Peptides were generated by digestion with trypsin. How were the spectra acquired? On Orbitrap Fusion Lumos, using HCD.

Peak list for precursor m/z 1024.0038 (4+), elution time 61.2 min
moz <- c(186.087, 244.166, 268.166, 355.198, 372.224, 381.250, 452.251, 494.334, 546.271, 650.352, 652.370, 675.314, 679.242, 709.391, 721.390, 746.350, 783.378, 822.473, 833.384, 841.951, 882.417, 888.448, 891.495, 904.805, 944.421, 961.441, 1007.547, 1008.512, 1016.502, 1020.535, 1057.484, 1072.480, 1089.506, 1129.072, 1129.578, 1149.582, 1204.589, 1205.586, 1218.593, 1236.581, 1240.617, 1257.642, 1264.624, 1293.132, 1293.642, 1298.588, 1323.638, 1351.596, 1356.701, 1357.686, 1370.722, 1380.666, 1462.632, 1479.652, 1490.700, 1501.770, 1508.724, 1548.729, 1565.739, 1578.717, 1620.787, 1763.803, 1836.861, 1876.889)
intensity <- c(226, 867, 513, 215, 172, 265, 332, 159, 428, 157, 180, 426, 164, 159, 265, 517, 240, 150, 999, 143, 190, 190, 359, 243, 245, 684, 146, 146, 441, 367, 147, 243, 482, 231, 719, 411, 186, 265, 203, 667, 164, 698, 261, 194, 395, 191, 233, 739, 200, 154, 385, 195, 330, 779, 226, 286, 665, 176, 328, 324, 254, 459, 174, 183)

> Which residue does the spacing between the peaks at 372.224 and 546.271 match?
It works out to 174.047, which fits cysteine (C) with propionamide (residue mass 174.046).

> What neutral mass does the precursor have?
Subtract 1.00728 from the m/z and multiply the result by 4: 4091.986 Da.

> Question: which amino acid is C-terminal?
It is lysine (K).

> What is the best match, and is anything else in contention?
{"GPLPSPTAGLEESSGQGPSSPVALLGQVQDFQQSAEC(pam)QPK": "probable, 90%"}

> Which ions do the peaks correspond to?
int GQ (186.087) | y2+ (244.166) | b3+ (268.166) | y3-NH3+ (355.198) | y3+ (372.224) | int PVAL (381.250) | b5+ (452.251) | int PVALL (494.334) | y4+ (546.271) | b7+ (650.352) | y5+ (675.314) | b8+ (721.390) | y6+ (746.350) | y7+ (833.384) | b10+ (891.495) | y8-NH3+ (944.421) | y8+ (961.441) | b11+ (1020.535) | y9-NH3+ (1072.480) | y9+ (1089.506) | y20++ (1129.072) | b12+ (1149.582) | b13-H2O+ (1218.593) | y23++ (1264.624) | y24++ (1293.132) | y24++ M+1 (1293.642) | b14+ (1323.638) | y11+ (1351.596) | b15+ (1380.666) | y12-NH3+ (1462.632) | y12+ (1479.652) | b16-H2O+ (1490.700) | b16+ (1508.724) | b17-NH3+ (1548.729) | b17+ (1565.739) | y13+ (1578.717) | y15+ (1763.803) | b20+ (1836.861) | y16+ (1876.889)

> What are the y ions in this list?
y2, y3, y4, y5, y6, y7, y8, y9, y11, y12, y13, y15, y16, y20, y23 and y24.

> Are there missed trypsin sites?
No, none.

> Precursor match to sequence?
With a calculated m/z of 1024.0009, the error comes to +2.8 ppm.

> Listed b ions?
b3, b5, b7, b8, b10, b11, b12, b14, b15, b16, b17 and b20.